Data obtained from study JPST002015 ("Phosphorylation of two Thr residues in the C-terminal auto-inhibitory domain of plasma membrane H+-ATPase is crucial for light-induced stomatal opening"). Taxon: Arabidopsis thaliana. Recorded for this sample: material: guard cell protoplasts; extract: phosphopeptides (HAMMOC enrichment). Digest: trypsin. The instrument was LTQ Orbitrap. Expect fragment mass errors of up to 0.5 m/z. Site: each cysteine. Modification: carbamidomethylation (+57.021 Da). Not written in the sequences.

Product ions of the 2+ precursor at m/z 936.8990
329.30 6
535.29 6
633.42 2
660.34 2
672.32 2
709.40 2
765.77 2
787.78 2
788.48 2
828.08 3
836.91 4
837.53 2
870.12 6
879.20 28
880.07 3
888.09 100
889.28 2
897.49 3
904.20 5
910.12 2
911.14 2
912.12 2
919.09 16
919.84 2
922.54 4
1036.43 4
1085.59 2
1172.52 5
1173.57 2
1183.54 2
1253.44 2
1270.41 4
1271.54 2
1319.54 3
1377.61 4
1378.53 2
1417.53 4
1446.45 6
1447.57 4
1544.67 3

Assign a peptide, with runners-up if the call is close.
AEAALFSFNSSDHS[Phospho]PGR
Confidence: 99%
Other contenders: none

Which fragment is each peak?
m/z 888.09: prec-H3PO4++
m/z 329.30: y3+
m/z 535.29: y5-H3PO4+
m/z 1172.52: y11-H3PO4+
m/z 836.91: y15++
m/z 1270.41: y11+
m/z 1036.43: y9+
m/z 1377.61: b13+
m/z 1417.53: y12+
m/z 922.54: y8+
m/z 1319.54: y12-H3PO4+
m/z 1544.67: b14+
m/z 633.42: y5+
m/z 709.40: y12++
m/z 1271.54: y11+ 13C
m/z 837.53: b8+
m/z 1378.53: b13+ 13C
m/z 1183.54: y10+
m/z 1253.44: y11-NH3+
m/z 660.34: y12-H3PO4++
m/z 1173.57: y11-H3PO4+ 13C
m/z 672.32: b7-H2O+
m/z 1085.59: y10-H3PO4+

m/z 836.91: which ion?
The identity of the m/z 836.91 peak is y15++: the last 15 residues (AALFSFNSSDHSPGR), charge 2+.

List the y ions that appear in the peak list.
y3, y5, y8, y9, y10, y11, y12 and y15.